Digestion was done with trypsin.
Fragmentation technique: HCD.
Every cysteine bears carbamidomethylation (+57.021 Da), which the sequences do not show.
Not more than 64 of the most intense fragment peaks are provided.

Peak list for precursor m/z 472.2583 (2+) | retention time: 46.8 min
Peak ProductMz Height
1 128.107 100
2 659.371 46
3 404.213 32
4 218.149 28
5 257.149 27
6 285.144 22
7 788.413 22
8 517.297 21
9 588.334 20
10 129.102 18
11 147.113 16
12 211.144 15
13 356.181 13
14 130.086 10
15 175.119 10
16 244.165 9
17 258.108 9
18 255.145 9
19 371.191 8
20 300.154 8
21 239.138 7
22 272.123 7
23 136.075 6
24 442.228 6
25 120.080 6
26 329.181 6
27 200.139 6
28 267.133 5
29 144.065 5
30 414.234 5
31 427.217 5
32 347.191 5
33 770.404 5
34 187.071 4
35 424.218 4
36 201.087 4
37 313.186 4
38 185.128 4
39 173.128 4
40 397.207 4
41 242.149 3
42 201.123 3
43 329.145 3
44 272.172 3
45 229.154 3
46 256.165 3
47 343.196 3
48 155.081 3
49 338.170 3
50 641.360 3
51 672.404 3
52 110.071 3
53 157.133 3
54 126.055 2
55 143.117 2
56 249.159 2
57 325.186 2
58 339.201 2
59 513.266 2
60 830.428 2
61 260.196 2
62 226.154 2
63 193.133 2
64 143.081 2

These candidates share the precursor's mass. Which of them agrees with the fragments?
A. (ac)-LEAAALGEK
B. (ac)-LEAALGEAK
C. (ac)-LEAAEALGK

Best fit: B
In terms of matched b and y ions, the counts are 8 for A, 11 for B and 8 for C.

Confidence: firm
Marked peaks: 128.107 (a(1)), 659.371 (y(7)), 404.213 (y(4)), 218.149 (y(2)), 257.149 (a(2)), 285.144 (b(2)), 788.413 (y(8)), 517.297 (y(5)), 588.334 (y(6)), 129.102 (y(1)-H2O), 147.113 (y(1)), 356.181 (b(3)), 130.086 (y(1)-NH3), 258.108 (internal GEA), 371.191 (internal ALGE), 300.154 (internal LGE), 272.123 (internal EAA), 329.181 (y(3)-H2O), 200.139 (y(2)-H2O), 267.133 (b(2)-H2O), 427.217 (b(4)), 347.191 (y(3)), 770.404 (y(8)-H2O), 187.071 (internal GE), 201.087 (internal EA), 313.186 (internal AALG), 185.128 (internal AL), 242.149 (internal ALG), 201.123 (y(2)-NH3), 256.165 (internal AAL), 338.170 (b(3)-H2O), 641.360 (y(7)-H2O), 157.133 (internal AL-CO), 143.081 (internal AA)